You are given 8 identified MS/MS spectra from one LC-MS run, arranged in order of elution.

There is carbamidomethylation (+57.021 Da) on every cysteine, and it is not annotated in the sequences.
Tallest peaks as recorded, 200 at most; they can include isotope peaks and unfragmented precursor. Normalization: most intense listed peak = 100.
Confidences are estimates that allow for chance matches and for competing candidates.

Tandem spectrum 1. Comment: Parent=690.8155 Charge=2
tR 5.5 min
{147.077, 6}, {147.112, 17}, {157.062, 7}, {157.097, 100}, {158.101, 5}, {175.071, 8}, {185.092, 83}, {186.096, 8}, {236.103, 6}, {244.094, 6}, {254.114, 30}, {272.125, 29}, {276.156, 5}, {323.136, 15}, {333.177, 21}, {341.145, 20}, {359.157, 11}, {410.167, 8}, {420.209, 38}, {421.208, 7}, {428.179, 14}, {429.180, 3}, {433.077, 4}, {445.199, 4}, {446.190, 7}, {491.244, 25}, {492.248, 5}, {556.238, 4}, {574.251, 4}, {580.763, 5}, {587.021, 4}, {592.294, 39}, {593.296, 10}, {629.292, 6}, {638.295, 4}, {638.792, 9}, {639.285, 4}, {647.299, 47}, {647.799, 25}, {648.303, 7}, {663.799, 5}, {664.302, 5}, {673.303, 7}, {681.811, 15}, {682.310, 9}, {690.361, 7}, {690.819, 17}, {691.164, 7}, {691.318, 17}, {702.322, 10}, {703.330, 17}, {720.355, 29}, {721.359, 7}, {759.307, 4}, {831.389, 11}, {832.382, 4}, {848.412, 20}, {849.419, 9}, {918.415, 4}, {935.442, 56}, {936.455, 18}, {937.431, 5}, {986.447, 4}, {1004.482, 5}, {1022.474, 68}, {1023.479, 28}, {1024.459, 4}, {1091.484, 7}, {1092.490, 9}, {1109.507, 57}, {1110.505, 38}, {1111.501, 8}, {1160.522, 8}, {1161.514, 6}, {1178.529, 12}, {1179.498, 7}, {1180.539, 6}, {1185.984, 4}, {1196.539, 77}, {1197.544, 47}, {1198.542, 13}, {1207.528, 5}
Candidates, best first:
1. SPSSSSQQTASGEK (confidence 99%)
Marked peaks: a2 157.097, b2 185.092, y12 1196.539, y10 1022.474, y11 1109.507, y9 935.442, y13^2 647.299, y12 iso1 1197.544, y6 592.294, y11 iso1 1110.505, y4 420.209, b3-18 254.114, y7 720.355, b3 272.125, y10 iso1 1023.479, y5 491.244, y13^2 iso1 647.799, y3 333.177, b4-18 341.145, y8 848.412, p^2 690.819, y7-17 703.330, y1 147.112, p^2 iso1 691.318, p-18^2 681.811, b5-18 428.179, y12 iso2 1198.542, y12-18 1178.529, y8-17 831.389, b4 359.157, y6 iso1 593.296, p-18^2 iso1 682.310, y8 iso1 849.419, y11-17 1092.490, y13-17^2 638.792, y11 iso2 1111.501, int SS 175.071, b2 iso1 186.096, b5 446.190, y7 iso1 721.359, y4 iso1 421.208, y13^2 iso2 648.303, int SS-18 157.062, int SS-28 147.077, y2 276.156, a2 iso1 158.101, y5 iso1 492.248, int PSSSSQ 574.251, y9-17 918.415, y13-18^2 638.295, b5-18 iso1 429.180

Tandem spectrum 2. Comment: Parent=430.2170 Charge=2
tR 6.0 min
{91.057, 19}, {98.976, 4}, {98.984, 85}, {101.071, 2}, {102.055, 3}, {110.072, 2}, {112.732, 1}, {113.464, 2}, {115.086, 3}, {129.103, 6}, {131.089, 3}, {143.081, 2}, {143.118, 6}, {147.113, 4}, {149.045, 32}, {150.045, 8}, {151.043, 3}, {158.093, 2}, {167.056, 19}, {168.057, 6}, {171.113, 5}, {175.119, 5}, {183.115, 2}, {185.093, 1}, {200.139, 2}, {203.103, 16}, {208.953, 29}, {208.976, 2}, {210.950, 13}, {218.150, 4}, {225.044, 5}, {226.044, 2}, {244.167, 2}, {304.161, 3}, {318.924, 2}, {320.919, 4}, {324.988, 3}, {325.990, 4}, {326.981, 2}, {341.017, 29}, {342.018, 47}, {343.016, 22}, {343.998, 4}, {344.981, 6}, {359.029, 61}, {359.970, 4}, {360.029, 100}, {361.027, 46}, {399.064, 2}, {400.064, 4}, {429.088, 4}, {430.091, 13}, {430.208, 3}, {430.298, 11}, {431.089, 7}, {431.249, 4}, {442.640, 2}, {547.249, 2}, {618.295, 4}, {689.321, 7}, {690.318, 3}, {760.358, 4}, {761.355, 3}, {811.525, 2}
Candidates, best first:
1. VAAAQDER (confidence 90%)
Marked peaks: y6 689.321, a2 143.118, y1 175.119, b2 171.113, y5 618.295, y7 760.358, imm E 102.055, y6 iso1 690.318, y2 304.161, y7 iso1 761.355, y4 547.249, imm Q 101.071, y1-17 158.093

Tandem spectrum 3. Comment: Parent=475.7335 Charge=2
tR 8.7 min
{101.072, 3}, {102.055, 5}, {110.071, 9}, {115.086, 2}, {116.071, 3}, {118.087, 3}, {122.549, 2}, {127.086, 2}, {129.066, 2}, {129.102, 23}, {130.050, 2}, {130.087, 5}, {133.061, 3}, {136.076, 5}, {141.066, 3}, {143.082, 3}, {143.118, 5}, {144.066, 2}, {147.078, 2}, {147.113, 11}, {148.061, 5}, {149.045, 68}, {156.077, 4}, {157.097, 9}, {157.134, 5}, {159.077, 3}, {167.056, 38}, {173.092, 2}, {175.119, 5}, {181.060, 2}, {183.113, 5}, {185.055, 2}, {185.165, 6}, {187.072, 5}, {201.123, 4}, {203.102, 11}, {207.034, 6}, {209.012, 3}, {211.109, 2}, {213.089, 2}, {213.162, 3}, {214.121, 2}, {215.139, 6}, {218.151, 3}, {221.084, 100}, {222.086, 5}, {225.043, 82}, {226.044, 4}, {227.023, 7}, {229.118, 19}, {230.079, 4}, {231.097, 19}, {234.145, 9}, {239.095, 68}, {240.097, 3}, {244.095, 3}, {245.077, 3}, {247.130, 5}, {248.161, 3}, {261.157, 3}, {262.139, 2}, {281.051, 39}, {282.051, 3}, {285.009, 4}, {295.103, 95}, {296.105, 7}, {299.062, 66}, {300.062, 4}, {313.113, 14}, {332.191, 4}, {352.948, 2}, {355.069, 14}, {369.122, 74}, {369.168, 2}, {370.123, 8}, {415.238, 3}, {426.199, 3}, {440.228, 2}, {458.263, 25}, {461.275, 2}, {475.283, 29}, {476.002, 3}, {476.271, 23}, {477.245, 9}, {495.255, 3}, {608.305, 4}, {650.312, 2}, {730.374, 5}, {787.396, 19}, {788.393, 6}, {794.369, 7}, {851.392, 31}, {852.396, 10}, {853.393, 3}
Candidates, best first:
1. VGGEM(ox)NLSK (confidence 90%)
Marked peaks: y8 851.392, a2 129.102, y8-64 787.396, y1 147.113, y8 iso1 852.396, y2 234.145, b2 157.097, y7 794.369, y8-64 iso1 788.393, imm E 102.055, y7-64 730.374, y1-17 130.087, y5 608.305, y8 iso2 853.393, y8^2 426.199, b3 214.121, y4 461.275

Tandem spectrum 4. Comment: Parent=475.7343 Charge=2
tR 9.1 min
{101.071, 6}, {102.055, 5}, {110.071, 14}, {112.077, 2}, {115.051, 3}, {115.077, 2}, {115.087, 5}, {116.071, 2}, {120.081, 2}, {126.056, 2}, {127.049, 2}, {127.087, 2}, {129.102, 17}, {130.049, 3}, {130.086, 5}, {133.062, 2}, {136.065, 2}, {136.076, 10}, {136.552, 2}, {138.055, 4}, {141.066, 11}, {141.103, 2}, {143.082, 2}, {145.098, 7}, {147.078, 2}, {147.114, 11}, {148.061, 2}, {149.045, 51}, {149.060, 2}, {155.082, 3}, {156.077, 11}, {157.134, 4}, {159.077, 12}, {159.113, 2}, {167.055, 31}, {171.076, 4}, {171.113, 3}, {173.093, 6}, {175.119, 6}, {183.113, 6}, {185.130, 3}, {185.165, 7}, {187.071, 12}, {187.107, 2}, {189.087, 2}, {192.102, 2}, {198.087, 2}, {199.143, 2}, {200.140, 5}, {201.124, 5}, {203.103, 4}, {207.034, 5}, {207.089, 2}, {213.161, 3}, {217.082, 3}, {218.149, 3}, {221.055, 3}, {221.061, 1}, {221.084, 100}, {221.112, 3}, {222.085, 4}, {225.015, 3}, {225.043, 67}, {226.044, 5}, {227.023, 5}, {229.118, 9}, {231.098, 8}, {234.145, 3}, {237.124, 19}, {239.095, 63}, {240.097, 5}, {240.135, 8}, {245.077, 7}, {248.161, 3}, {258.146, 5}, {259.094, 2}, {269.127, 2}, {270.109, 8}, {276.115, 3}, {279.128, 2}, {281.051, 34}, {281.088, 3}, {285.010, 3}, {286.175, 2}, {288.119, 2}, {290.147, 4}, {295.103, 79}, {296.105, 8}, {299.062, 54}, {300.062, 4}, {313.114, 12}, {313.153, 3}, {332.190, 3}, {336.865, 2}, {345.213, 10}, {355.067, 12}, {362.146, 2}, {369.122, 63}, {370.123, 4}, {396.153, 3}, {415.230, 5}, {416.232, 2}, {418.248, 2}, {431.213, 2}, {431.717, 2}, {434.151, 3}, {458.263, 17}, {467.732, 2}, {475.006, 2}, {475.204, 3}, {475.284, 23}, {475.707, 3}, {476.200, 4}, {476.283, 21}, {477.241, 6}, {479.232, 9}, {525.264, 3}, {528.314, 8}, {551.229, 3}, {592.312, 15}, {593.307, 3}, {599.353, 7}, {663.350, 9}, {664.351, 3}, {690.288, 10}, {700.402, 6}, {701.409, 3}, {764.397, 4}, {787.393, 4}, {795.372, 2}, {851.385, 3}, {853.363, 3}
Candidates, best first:
1. ADTALM(ox)NAK (confidence 90%)
Marked peaks: y1-18 129.102, y5 592.312, a2 159.077, b2 187.071, y1 147.114, y6 663.350, y4 479.232, y5-64 528.314, b3-18 270.109, y6-64 599.353, y7-64 700.402, y2-18 200.140, y4-64 415.230, y1-17 130.086, y2-17 201.124, y7 764.397, y2 218.149, y3 332.190, y6 iso1 664.351, y7-64 iso1 701.409, b3 288.119, y8-18^2 431.213, y4-64 iso1 416.232, y8-18^2 iso1 431.717

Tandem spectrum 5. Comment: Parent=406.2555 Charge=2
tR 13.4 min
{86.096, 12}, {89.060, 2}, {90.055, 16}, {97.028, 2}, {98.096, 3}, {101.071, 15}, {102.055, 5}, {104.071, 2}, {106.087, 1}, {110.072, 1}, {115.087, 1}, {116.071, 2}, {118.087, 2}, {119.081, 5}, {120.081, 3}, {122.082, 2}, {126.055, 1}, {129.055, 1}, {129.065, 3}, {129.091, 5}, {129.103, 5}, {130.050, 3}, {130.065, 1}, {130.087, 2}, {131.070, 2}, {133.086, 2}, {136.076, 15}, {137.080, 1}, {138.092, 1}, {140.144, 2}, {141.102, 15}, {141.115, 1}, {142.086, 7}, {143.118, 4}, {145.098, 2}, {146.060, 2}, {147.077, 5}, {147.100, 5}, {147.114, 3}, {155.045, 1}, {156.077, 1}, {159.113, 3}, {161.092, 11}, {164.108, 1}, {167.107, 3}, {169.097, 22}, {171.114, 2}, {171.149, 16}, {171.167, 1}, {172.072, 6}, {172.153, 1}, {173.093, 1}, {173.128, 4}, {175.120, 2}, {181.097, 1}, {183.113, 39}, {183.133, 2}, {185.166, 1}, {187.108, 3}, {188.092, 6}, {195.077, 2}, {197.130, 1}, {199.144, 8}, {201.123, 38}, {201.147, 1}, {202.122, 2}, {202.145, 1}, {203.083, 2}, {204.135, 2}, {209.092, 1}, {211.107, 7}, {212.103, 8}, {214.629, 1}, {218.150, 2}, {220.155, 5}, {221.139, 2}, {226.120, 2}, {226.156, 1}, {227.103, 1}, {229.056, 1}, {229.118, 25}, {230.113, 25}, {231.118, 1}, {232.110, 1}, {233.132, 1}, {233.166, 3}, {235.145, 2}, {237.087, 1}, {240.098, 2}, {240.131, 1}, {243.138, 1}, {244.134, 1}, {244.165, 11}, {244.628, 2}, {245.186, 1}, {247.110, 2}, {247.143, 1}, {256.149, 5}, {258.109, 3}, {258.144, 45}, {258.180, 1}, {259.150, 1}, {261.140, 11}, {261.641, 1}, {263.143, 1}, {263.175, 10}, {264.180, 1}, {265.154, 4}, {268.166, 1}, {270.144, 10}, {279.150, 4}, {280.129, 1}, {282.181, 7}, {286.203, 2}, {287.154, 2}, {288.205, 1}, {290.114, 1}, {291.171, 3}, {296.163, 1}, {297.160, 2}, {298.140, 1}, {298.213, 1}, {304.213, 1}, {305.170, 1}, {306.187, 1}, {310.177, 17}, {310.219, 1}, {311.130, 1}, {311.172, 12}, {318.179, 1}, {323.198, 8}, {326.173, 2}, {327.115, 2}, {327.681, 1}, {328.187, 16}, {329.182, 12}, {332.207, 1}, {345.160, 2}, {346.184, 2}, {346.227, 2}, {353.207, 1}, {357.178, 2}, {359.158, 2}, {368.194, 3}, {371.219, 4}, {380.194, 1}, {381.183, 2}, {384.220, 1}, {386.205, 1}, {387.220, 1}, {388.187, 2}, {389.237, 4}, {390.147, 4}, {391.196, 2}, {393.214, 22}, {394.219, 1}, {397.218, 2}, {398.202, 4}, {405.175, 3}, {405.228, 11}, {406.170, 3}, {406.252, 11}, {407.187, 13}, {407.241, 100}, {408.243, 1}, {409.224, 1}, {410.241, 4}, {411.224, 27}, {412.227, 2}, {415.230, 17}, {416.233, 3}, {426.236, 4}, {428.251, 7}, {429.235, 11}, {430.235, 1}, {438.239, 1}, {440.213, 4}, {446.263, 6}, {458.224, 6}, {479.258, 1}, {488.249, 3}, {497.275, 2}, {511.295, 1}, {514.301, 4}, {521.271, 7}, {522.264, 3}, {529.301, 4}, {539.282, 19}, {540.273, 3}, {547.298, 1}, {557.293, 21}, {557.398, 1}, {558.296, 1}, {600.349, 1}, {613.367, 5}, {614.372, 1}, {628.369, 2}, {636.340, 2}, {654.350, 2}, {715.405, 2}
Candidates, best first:
1. VVVVPNGK (confidence 90%)
Marked peaks: y4 415.230, a2 171.149, b2 199.144, y1-18 129.103, y6 613.367, y5 514.301, y4-17 398.202, y4 iso1 416.233, y2-17 187.108, y1 147.114, y4-18 397.218, y1-17 130.087, y5-17 497.275, y2 204.135, y6 iso1 614.372, y3 318.179, b3 298.213, a2 iso1 172.153

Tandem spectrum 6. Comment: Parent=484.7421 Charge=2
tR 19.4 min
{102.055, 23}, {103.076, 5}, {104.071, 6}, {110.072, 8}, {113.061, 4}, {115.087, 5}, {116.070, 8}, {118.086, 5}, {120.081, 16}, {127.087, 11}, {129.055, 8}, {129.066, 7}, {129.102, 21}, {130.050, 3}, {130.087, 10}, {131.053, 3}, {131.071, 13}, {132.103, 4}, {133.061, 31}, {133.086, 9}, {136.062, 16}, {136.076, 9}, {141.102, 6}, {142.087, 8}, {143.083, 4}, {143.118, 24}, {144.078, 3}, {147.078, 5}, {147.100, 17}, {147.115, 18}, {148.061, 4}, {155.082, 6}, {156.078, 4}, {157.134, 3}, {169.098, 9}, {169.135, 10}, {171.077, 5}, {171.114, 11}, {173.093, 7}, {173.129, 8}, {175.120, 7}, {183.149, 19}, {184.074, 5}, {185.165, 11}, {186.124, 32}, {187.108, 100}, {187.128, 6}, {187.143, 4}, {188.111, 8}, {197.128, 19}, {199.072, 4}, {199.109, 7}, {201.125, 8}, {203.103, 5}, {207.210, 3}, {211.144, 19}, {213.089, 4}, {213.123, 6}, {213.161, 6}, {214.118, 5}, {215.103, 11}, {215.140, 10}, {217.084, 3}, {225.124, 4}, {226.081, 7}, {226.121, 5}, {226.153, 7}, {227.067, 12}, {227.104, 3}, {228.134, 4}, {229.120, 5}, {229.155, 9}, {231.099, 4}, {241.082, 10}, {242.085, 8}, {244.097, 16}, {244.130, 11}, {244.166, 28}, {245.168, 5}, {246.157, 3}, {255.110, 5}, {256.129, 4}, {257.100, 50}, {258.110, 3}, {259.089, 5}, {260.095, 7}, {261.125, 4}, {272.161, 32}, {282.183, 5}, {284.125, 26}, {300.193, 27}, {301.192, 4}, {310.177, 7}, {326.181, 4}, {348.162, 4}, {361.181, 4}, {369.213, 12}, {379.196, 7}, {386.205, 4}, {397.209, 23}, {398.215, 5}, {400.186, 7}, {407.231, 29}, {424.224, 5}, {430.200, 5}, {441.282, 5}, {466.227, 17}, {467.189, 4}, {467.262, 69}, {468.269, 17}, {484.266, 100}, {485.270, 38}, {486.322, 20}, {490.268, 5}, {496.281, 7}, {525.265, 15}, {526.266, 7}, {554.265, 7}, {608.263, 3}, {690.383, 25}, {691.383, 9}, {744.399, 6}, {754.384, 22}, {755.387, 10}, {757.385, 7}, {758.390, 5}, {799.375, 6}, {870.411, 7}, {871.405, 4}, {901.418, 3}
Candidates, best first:
1. DVSIM(ox)PYK (confidence 99%)
Marked peaks: a2 187.108, y3 407.231, int VSI 300.193, b3-18 284.125, y6-64 690.383, b4-18 397.209, y6 754.384, y1-18 129.102, y1 147.115, b2 215.103, y1-17 130.087, y6 iso1 755.387, y6-64 iso1 691.383, imm Y 136.076, a2 iso1 188.111, y2 310.177, y4 554.265, y4-64 490.268, b4-18 iso1 398.215, int VSI-18 282.183, int SIM(ox) 348.162

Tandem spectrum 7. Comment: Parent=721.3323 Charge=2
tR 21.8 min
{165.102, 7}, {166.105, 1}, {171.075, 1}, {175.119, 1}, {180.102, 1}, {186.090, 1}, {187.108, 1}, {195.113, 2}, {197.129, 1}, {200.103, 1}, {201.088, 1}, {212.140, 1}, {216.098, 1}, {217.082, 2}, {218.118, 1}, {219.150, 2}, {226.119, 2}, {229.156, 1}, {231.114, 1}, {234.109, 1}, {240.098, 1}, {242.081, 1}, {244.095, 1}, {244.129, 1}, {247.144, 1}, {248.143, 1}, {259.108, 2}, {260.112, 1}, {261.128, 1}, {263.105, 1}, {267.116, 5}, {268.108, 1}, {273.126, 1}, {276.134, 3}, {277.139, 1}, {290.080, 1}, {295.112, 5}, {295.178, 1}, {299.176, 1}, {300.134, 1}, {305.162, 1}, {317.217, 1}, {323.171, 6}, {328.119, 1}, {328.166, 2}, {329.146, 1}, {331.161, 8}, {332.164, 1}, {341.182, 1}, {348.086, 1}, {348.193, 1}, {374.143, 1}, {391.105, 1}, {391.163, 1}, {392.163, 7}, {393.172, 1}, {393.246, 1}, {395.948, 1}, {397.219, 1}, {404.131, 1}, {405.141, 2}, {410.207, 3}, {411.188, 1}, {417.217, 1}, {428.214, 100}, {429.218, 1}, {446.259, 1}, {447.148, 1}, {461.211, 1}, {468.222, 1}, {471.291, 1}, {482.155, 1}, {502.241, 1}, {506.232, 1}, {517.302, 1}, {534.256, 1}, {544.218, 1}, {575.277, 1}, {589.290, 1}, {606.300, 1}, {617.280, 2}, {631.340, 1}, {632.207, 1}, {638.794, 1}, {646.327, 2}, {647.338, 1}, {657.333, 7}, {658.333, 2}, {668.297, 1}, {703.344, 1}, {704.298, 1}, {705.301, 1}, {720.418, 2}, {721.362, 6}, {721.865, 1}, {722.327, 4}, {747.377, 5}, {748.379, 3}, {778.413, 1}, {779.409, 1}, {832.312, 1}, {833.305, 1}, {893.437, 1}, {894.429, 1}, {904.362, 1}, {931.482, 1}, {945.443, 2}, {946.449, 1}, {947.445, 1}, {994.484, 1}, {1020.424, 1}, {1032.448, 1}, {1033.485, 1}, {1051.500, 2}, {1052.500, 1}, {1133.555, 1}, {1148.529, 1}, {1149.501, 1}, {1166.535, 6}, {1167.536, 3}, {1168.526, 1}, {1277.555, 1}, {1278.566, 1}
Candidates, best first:
1. FQDGTDFNAEAVK (confidence 90%)
Marked peaks: y11 1166.535, b2 276.134, y11 iso1 1167.536, y10 1051.500, b2-17 259.108, y8 893.437, y7 778.413, y5 517.302, b3 391.163, b12-18 iso1 1278.566, y10 iso1 1052.500, b12-18 1277.555, y6 631.340, y3 317.217, y4 446.259, y12-18^2 638.794, y9 994.484, y11-17 1149.501, y2-17 229.156, y11-18 1148.529, a2 248.143, b2 iso1 277.139, y10-18 1033.485, b2-17 iso1 260.112

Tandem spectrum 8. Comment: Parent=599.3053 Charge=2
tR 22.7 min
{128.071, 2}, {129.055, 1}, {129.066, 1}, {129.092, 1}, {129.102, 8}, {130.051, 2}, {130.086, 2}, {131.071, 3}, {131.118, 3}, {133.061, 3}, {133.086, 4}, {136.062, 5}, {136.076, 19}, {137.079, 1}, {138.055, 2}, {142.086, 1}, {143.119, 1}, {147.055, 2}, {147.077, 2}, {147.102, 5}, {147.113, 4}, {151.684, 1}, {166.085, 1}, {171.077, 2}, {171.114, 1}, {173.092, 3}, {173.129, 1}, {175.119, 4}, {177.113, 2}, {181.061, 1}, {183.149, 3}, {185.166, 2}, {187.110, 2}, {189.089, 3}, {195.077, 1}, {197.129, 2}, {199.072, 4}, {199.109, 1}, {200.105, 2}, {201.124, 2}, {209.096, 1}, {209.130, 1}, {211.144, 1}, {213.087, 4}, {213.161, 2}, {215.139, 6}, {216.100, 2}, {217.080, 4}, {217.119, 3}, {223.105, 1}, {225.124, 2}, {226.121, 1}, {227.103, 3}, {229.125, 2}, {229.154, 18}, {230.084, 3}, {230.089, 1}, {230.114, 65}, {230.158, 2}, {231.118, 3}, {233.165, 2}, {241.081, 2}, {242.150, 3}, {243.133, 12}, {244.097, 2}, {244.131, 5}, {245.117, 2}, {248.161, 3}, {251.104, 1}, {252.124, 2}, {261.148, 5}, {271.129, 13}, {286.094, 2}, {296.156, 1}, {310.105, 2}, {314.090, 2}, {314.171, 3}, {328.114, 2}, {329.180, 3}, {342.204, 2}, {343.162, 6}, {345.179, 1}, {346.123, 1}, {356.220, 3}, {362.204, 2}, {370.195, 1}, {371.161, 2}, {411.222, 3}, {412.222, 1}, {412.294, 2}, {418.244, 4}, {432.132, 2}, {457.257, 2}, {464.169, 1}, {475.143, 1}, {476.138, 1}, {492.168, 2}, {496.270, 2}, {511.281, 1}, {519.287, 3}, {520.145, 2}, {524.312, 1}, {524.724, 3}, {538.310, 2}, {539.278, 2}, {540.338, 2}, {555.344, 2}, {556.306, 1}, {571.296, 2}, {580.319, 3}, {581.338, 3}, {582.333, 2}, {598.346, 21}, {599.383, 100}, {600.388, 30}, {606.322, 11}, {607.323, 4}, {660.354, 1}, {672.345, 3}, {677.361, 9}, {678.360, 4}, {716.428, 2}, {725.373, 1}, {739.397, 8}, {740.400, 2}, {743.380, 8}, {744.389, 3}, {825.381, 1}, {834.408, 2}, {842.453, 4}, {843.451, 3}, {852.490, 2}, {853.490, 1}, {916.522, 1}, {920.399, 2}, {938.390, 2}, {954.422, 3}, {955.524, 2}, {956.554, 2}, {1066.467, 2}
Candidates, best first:
1. ESEISQLYTK (confidence 90%)
Marked peaks: imm Y 136.076, y6 739.397, y1-18 129.102, y1 147.113, b2 217.080, b2-18 199.072, y3 411.222, y2 248.161, a2 189.089, y7 852.490, b3-18 328.114, y6 iso1 740.400, y1-17 130.086, y4 524.312, y7 iso1 853.490, imm Y iso1 137.079, b3 346.123, y3 iso1 412.222

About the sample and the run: Proteolysis: trypsin. Acquired on Orbitrap Exploris 240 with HCD.